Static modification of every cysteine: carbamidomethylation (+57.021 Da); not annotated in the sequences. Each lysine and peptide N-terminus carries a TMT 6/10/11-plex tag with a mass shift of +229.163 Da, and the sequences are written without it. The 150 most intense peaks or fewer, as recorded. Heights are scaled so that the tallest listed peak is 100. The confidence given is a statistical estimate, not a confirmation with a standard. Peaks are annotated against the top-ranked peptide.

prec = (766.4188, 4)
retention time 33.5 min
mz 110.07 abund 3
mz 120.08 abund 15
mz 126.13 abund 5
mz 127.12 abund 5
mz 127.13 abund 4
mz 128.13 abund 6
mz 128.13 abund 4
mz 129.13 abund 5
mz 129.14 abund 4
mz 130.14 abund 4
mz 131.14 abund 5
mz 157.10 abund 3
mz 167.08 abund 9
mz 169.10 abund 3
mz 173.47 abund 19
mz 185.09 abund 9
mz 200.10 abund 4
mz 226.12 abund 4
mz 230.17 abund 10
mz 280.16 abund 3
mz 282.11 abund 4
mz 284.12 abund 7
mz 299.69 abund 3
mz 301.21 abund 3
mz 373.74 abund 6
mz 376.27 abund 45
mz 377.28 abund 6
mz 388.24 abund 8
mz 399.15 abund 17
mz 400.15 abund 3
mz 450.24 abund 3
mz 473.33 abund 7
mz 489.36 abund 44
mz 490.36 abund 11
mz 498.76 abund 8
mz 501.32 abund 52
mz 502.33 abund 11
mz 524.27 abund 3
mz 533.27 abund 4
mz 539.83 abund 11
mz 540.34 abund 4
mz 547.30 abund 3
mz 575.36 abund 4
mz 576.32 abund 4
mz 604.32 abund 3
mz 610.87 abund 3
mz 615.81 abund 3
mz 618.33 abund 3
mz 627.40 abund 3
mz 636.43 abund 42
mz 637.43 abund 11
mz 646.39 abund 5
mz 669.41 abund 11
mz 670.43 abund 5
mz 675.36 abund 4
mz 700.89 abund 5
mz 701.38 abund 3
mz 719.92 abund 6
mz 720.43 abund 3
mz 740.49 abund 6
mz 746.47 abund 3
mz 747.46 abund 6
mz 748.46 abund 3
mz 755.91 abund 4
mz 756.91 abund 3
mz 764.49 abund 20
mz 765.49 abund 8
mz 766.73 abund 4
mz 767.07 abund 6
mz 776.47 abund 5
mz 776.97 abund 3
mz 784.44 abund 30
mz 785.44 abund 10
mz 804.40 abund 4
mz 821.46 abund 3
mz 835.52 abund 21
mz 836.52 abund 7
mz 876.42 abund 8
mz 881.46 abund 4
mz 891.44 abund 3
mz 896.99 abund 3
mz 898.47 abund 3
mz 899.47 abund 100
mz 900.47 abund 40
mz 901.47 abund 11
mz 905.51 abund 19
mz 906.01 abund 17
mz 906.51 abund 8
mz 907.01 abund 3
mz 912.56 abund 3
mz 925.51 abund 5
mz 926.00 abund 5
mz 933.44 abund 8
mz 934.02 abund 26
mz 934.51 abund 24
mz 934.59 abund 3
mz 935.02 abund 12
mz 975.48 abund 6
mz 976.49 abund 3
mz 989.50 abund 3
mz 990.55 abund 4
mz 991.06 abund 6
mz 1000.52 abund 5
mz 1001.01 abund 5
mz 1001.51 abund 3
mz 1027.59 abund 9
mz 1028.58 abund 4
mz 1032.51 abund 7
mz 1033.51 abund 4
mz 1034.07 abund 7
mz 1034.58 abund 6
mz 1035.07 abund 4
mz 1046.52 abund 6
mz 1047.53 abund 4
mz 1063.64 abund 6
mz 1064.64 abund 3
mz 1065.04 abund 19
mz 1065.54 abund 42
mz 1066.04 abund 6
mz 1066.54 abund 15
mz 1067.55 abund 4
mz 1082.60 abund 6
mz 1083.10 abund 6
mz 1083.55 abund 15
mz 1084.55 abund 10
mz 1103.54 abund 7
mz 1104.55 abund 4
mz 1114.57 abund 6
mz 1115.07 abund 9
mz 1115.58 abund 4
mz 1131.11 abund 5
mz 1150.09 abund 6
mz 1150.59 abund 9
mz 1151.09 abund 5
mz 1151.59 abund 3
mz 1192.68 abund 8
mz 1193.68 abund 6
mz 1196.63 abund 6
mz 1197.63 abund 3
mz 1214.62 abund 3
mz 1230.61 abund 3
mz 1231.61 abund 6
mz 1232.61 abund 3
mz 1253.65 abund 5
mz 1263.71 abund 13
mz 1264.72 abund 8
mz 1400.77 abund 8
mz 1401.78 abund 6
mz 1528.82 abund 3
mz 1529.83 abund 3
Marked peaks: 110.07 -> immonium H | 120.08 -> immonium F | 126.13 -> reporter | 127.12 -> reporter | 127.13 -> reporter | 128.13 -> reporter | 128.13 -> reporter | 129.13 -> reporter | 129.14 -> reporter | 130.14 -> reporter | 131.14 -> reporter | 157.10 -> PS-CO internal | 167.08 -> PS-H2O internal | 169.10 -> PA internal | 185.09 -> PS internal | 200.10 -> AQ internal | 226.12 -> GPA internal | 230.17 -> whole tag | 284.12 -> PAD internal | 301.21 -> b1 | 376.27 -> y1 | 377.28 -> y1 isotope | 388.24 -> b2 | 399.15 -> PADD internal | 400.15 -> PADD internal isotope | 473.33 -> a3 | 489.36 -> y2 | 490.36 -> y2 isotope | 501.32 -> b3 | 502.33 -> b3 isotope | 547.30 -> PAIQH internal | 618.33 -> PAIQHA internal | 636.43 -> y3 | 637.43 -> y3 isotope | 669.41 -> b5 | 700.89 -> y10²⁺ | 701.38 -> y10²⁺ isotope | 746.47 -> y4-H2O | 747.46 -> y4-NH3 | 748.46 -> y4-NH3 isotope | 755.91 -> y11-H2O²⁺ | 764.49 -> y4 | 765.49 -> y4 isotope | 784.44 -> b6 | 785.44 -> b6 isotope | 821.46 -> y12²⁺ | 835.52 -> y5 | 836.52 -> y5 isotope | 881.46 -> b7-H2O | 896.99 -> y14-NH3²⁺ | 899.47 -> b7 | 900.47 -> b7 isotope | 901.47 -> b7 2nd isotope | 905.51 -> y14²⁺ | 906.01 -> y14²⁺ isotope | 906.51 -> y14²⁺ 2nd isotope | 907.01 -> y14²⁺ 3rd isotope | 925.51 -> y15-NH3²⁺ | 934.02 -> y15²⁺ | 934.51 -> y15²⁺ isotope | 934.59 -> y6 | 935.02 -> y15²⁺ 2nd isotope | 990.55 -> y16²⁺ | 991.06 -> y16²⁺ isotope | 1000.52 -> b18²⁺ | 1001.01 -> b18²⁺ isotope | 1001.51 -> b18²⁺ 2nd isotope | 1034.07 -> y17²⁺ | 1034.58 -> y17²⁺ isotope | 1063.64 -> y7 | 1064.64 -> y7 isotope | 1065.04 -> b19²⁺ | 1065.54 -> b9-H2O | 1066.54 -> b9-H2O isotope | 1067.55 -> b9-H2O 2nd isotope | 1082.60 -> y18²⁺ | 1083.10 -> y18²⁺ isotope | 1083.55 -> b9 | 1084.55 -> b9 isotope | 1114.57 -> b20²⁺ | 1115.07 -> b20²⁺ isotope | 1115.58 -> b20²⁺ 2nd isotope | 1131.11 -> y19-H2O²⁺ | 1150.09 -> b21²⁺ | 1150.59 -> b21²⁺ isotope | 1151.09 -> b21²⁺ 2nd isotope | 1151.59 -> b21²⁺ 3rd isotope | 1192.68 -> y8 | 1193.68 -> y8 isotope | 1196.63 -> b10 | 1197.63 -> b10 isotope | 1253.65 -> b11 | 1263.71 -> y9 | 1264.72 -> y9 isotope | 1400.77 -> y10 | 1401.78 -> y10 isotope | 1528.82 -> y11 | 1529.83 -> y11 isotope
Interpretation: ASLPADDPSIGPAIQHAEEVAQFLK
ID confidence: near certain, 99%
Close rivals: none close
Modified residues: only the fixed ones
Chemical formula: C132[13C]8H222N32[15N]2O42
Theoretical neutral mass: 3061.6490 Da
Precursor mass error: -0.9 ppm
Intensity explained: 81%
Cleavages seen: 22 of 24
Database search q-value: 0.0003
Order not fixed by the main ion series: P4-A5, P12-A13

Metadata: The sample was obtained from Thermochaetoides thermophila. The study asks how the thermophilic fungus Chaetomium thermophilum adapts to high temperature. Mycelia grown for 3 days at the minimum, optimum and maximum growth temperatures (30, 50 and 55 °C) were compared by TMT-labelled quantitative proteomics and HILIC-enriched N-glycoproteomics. Digestion: trypsin. Mass spectrometer: Q Exactive Plus. Fragmentation method: HCD.